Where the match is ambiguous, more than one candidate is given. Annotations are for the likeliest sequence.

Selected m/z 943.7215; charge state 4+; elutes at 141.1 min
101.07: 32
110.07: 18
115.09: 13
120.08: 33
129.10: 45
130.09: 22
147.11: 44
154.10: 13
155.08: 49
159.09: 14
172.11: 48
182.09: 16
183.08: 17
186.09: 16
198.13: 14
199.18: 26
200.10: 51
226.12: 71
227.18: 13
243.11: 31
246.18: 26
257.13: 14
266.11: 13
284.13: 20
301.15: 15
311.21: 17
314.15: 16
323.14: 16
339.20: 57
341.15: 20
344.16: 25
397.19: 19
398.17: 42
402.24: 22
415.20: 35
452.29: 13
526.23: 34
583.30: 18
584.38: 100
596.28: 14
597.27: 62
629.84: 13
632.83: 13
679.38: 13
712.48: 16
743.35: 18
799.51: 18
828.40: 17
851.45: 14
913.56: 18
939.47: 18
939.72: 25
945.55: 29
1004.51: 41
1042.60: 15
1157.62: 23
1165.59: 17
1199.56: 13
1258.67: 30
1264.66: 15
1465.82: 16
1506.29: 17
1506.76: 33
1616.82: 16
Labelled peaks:
- 101.07: a1
- 110.07: imm H
- 120.08: imm F
- 129.10: y1-H2O
- 130.09: y1-NH3
- 147.11: y1
- 155.08: internal PG
- 159.09: imm W
- 172.11: a2
- 182.09: b2-H2O
- 183.08: b2-NH3
- 186.09: internal GQ
- 198.13: internal PQ-CO
- 199.18: internal LI-CO
- 200.10: b2
- 226.12: internal PQ
- 227.18: internal LI
- 243.11: internal GGQ
- 246.18: y2
- 257.13: internal GQA
- 284.13: b3-NH3
- 301.15: b3
- 314.15: internal GGQA
- 339.20: internal PQL
- 341.15: b4-NH3
- 344.16: internal TGGQ
- 397.19: b5-H2O
- 398.17: b5-NH3
- 415.20: b5
- 452.29: internal PQLI
- 526.23: b6-NH3
- 583.30: y17+++
- 584.38: y6
- 596.28: b7-H2O
- 597.27: b7-NH3
- 629.84: y12++
- 679.38: y13++
- 712.48: y7
- 743.35: b8-H2O
- 799.51: y8
- 939.47: parent-NH3++++
- 939.72: parent-NH3++++ M+1
- 1004.51: y27+++
- 1042.60: y10
- 1157.62: y11
- 1199.56: b22-NH3++
- 1258.67: y12
- 1616.82: y16
Suggested sequence: QATGGQAFPQLIFDHWQVMSGDVTDENSKPGAIVK
P(correct): 90%
PTMs: none
Chemical formula: C167H255N45O53S
Calculated mass: 3770.8363 Da
Mass error: +5.5 ppm
Backbone bonds with an ion: 15 of 34
Taxon: Candida albicans
Neutral mass: 3770.857 Da
Order not shown by the fragments: Q1-A2, Q6-F8, P9-V18, S20-D22, E26-N27, P30-I33

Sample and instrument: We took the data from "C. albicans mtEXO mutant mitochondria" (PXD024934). Source species: Candida albicans. Sample conditions: material: isolated mitochondria; extract: FASP trypsin digest. Digestion: trypsin. These are HCD spectra acquired on LTQ Orbitrap Elite.